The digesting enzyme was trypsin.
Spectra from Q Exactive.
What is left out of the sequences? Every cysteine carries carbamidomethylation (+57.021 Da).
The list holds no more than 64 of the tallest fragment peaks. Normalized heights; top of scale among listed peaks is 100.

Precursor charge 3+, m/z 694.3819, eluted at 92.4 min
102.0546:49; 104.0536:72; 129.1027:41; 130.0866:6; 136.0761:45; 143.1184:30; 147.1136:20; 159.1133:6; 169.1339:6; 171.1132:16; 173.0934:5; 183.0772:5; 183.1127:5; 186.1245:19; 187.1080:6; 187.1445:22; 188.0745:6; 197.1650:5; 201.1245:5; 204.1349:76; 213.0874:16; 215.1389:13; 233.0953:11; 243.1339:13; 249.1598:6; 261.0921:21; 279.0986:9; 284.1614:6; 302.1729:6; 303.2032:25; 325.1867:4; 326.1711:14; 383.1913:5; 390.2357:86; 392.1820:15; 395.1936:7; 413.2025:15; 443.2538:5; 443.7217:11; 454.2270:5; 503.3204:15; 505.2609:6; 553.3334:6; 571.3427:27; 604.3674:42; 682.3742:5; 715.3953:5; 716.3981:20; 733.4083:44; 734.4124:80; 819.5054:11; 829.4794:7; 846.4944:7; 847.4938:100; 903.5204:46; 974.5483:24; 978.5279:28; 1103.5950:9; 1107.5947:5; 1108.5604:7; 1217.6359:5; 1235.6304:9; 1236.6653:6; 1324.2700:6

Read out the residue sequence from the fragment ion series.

Precursor (3+) at m/z 694.3819: neutral mass 2080.124 Da.

y ions in order from the C-terminus, measured from water plus a proton (19.018):
y1 147.1136: +128.0958 = K
y2 204.1349: +57.0213 = G
y3 303.2032: +99.0683 = V
y4 390.2357: +87.0325 = S
y5 503.3204: +113.0847 = L/I
y6 604.3674: +101.0470 = T
y7 733.4083: +129.0409 = E
y8 846.4944: +113.0861 = L/I
y9 903.5204: +57.0260 = G
y10 974.5483: +71.0279 = A
y11 1103.5950: +129.0467 = E
Subtract the last y ion from the whole peptide (MH+): 977.54 = a gap, left open

b series | from N-terminus | start H+ (1.007):
b ion 571.3427: +570.3354 = a gap, left open
b ion 734.4124: +163.0697 = Y
b ion 847.4938: +113.0814 = L/I
b ion 978.5279: +131.0341 = M
b ion 1235.6304: +257.1025 = a gap that may be A + W, or C(+57.02) + P, or E + Q (this step gives no order)

So far the sequence reads <570.3354>YLMEAGLETLSVGK, with masses in place of the unread parts. Any L could be I.

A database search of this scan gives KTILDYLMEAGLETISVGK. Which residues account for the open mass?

570.3354 = KTILD (calculated 570.338)
The peptide's calculated mass is 2080.113 Da.

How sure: secure
Peak labels:
147.11	y1+ +K
204.13	y2+ +G
303.20	y3+ +V
390.24	y4+ +S
503.32	y5+ +I
604.37	y6+ +T
733.41	y7+ +E
846.49	y8+ +L
903.52	y9+ +G
974.55	y10+ +A
1103.60	y11+ +E
571.34	b5+
734.41	b6+ +Y
847.49	b7+ +L
978.53	b8+ +M
1107.59	b9+ +E
1235.63	b11+ +AG
129.10	y1-H2O+
130.09	y1-NH3+
186.12	y2-H2O+
187.11	y2-NH3+
715.40	y7-H2O+
443.25	y9-H2O++
553.33	b5-H2O+
716.40	b6-H2O+
829.48	b7-H2O+
1217.64	b11-H2O+
143.12	internal GL-CO
171.11	internal GL
183.11	internal IS-H2O
187.14	internal TI-CO
201.12	internal IS
215.14	internal TI
233.10	internal ME-CO
243.13	internal LE
261.09	internal ME
279.10	internal DY
284.16	internal TIS-H2O
302.17	internal TIS
392.18	internal LDY
102.05	E immonium
104.05	M immonium
136.08	Y immonium